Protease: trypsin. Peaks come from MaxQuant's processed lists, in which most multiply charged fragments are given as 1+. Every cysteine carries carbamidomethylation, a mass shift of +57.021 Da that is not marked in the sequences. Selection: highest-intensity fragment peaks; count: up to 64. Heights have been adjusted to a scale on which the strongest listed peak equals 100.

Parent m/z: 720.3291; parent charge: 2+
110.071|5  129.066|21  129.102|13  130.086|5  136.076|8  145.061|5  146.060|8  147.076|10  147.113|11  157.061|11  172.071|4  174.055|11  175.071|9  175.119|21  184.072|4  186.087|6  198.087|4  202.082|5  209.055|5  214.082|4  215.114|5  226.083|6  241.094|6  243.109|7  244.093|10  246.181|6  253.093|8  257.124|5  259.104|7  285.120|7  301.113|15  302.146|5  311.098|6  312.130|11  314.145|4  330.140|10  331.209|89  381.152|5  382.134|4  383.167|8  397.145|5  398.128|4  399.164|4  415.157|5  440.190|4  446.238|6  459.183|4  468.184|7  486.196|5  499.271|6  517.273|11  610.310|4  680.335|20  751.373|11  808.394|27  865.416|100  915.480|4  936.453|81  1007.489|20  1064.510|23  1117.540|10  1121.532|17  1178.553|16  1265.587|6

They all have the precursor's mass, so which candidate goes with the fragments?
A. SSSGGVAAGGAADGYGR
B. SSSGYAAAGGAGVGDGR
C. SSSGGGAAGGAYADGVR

Candidate C, SSSGGGAAGGAYADGVR. Matched b and y ions stand at 6 for A, 5 for B and 15 for C.

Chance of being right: 99%
Peaks accounted for:
865.416  y9
331.209  y3
936.453  y10
808.394  y8
1064.510  y12
175.119  y1
129.066  int GA
1007.489  y11
680.335  y6
1121.532  y13
1178.553  y14
301.113  b4-H2O
517.273  y5
157.061  b2-H2O
751.373  y7
147.076  a2
244.093  b3-H2O
175.071  b2
136.076  Y immonium
243.109  int GGGA
259.104  int SGGG
446.238  y4
186.087  int GGA
1265.587  y15
415.157  b6-H2O
202.082  int SGG
486.196  b7-H2O
145.061  int SG
257.124  int GGAA
184.072  int SGG-H2O
172.071  int GGG